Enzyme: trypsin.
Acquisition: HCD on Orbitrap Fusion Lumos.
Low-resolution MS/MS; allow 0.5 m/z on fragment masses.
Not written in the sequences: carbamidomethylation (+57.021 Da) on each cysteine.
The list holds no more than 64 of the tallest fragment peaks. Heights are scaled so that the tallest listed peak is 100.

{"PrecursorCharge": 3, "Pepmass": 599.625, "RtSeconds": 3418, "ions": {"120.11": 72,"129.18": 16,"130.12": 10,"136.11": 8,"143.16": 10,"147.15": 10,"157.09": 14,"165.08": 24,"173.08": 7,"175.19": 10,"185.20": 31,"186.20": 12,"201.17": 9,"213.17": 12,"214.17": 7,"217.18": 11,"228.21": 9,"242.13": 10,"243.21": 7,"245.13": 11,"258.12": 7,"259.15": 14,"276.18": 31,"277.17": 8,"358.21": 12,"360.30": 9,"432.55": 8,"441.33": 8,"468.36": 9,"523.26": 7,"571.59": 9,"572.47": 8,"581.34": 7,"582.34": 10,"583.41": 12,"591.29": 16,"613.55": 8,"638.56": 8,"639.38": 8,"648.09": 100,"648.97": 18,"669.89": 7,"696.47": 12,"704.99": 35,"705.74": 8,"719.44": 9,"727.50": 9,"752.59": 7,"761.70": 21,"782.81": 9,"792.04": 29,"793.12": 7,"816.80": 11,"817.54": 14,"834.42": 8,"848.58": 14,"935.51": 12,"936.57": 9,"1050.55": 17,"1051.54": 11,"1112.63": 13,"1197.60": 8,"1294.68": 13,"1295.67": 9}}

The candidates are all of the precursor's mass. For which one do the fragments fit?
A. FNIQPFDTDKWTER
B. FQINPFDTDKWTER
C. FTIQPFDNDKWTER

It's B: FQINPFDTDKWTER. Matched fragment ions of the b and y series: 12 for A, 15 for B and 6 for C.

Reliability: confident
Ion assignments: 648.09 -> y10 2+ | 120.11 -> imm. F | 704.99 -> y11 2+ | 276.18 -> b2 | 761.70 -> y12 2+ | 1050.55 -> y8 | 591.29 -> y4 | 157.09 -> y1-H2O | 259.15 -> b2-NH3 | 1294.68 -> y10 | 583.41 -> b5-NH3 | 935.51 -> y7 | 1051.54 -> y8 iso1 | 582.34 -> b5-H2O | 175.19 -> y1 | 468.36 -> y7 2+ | 360.30 -> y5 2+ | 719.44 -> y5 | 1295.67 -> y10 iso1 | 936.57 -> y7 iso1 | 1197.60 -> y9 | 834.42 -> y6 | 432.55 -> y10 3+ | 258.12 -> b2-H2O | 752.59 -> y12-H2O 2+